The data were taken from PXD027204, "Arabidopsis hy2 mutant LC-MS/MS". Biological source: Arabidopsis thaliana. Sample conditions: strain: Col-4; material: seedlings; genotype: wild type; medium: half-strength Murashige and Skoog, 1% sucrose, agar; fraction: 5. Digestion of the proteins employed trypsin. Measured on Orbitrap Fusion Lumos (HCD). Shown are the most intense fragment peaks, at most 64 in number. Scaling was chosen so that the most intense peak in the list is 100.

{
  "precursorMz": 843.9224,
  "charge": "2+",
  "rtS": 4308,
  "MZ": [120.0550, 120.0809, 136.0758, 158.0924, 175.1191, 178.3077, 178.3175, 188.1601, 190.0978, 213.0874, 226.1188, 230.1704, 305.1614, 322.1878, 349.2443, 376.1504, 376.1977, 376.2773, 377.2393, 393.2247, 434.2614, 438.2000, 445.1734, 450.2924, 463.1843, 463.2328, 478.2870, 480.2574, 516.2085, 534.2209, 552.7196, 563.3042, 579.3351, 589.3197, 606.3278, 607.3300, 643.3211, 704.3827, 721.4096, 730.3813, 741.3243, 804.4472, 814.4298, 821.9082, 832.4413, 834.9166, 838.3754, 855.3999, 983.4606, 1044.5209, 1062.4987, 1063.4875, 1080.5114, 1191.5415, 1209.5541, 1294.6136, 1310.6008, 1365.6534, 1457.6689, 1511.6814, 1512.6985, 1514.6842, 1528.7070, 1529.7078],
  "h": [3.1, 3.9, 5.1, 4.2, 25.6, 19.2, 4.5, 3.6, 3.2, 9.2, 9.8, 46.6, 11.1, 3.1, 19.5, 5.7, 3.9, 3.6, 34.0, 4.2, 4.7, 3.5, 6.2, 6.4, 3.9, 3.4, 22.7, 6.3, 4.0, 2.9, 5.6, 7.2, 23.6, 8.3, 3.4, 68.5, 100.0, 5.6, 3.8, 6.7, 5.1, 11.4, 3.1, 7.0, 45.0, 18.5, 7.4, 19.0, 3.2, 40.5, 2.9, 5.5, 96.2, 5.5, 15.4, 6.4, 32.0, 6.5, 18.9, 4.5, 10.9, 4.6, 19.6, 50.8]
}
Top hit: [TMT6plex]-FTEPQPDYSAFR
P(correct): 99%
Modified residues: a TMT 6/10/11-plex tag on the N-terminus
Elemental formula: C75[13C]4H112N17[15N]O23
Calculated mass: 1685.8252 Da
Error: +3.0 ppm
Explained intensity: 80%
Observed mass: 1685.830 Da
Order not shown by the fragments: P6-D7
What each peak is:
ion	m/z
immonium F	120.08
immonium Y	136.08
y1-NH3	158.09
y1	175.12
int PD	213.09
int PQ	226.12
whole tag	230.17
y2-NH3	305.16
y2	322.19
a1	349.24
int PDY	376.15
y3-NH3	376.20
b1	377.24
y3	393.22
int PQPD	438.20
a2	450.29
int PDYS	463.18
y4-NH3	463.23
b2	478.29
y4	480.26
int PDYSA	534.22
a3	579.34
b3-H2O	589.32
b3	607.33
y5	643.32
b4	704.38
y6-NH3	741.32
a5	804.45
b5-H2O	814.43
b5	832.44
precursor-H2O²⁺	834.92
y7-NH3	838.38
y7	855.40
y8	983.46
b7	1044.52
y9-H2O	1062.50
y9-NH3	1063.49
y9	1080.51
y10-H2O	1191.54
y10	1209.55
b9	1294.61
y11	1310.60
b10	1365.65